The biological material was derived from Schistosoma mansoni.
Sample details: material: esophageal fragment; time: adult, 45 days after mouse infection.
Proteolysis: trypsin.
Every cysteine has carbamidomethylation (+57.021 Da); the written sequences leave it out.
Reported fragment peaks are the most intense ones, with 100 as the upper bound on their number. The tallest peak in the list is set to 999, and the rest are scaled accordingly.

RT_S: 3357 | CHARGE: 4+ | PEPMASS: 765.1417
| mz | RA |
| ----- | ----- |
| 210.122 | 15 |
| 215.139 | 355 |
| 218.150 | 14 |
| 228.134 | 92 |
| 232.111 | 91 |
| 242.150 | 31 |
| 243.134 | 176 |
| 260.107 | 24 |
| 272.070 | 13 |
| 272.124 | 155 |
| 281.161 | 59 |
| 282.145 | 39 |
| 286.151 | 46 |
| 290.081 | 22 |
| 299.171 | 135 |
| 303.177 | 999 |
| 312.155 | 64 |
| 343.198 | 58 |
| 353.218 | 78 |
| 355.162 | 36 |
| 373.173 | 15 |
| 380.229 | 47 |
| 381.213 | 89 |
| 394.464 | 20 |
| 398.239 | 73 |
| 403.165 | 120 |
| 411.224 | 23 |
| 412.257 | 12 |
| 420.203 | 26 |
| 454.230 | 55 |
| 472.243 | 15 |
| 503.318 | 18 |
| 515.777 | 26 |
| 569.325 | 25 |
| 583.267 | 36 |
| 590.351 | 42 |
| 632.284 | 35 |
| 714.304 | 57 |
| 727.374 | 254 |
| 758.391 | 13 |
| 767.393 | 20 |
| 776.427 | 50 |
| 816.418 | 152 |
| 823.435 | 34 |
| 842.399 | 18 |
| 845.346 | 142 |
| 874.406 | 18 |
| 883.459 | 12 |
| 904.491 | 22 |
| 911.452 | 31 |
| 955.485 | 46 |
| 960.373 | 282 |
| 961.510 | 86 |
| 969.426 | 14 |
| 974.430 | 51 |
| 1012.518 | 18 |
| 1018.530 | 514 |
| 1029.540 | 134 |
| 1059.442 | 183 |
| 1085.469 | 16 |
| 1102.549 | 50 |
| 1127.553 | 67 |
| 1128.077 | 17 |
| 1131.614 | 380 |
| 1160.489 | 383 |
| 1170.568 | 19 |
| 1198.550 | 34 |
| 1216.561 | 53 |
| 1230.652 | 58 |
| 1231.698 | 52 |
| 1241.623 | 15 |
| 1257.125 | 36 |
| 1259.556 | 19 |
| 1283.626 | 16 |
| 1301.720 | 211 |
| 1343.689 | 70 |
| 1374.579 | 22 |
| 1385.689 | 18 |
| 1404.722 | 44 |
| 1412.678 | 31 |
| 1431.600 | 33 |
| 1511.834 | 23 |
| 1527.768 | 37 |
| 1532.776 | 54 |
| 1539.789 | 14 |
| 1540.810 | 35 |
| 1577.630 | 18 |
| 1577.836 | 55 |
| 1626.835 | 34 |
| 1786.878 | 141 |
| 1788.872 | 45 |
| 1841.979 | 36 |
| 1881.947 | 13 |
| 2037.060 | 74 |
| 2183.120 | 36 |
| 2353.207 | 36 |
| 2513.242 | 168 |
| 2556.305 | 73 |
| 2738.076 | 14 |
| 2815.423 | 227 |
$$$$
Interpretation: LECVTDRPGTSPVLQFIDGRPITSDQR
Estimated confidence: 90%
Other possibilities: none
Explained intensity: 33%
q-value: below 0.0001
Order taken from the database: L1-E2, T5-R7, P8-S11, P12-V13, F16-D18, G19-R20, P21-D25, Q26-R27
Peak labels: 303.177 -> y2, 215.139 -> a2, 2815.423 -> y25, 243.134 -> b2, 816.418 -> y7, 1029.540 -> y9, 403.165 -> b3, 2556.305 -> y23, 1127.553 -> y10-NH3, 1532.776 -> y13, 1216.561 -> b11, 286.151 -> y2-NH3, 955.485 -> y8-NH3, 1404.722 -> y12, 1841.979 -> y16, 823.435 -> y14^2+, 1198.550 -> b11-H2O, 1412.678 -> b13, 874.406 -> b7, 1012.518 -> y9-NH3
Probably co-isolated: VGDVTVDMMYGGMR/2 at m/z 765.84, with 272.124 -> b3, 420.203 -> y4, 583.267 -> y5, 714.304 -> y6, 845.346 -> y7, 960.373 -> y8, 1059.442 -> y9, 1160.489 -> y10, 1259.556 -> y11, 1374.579 -> y12, 1431.600 -> y13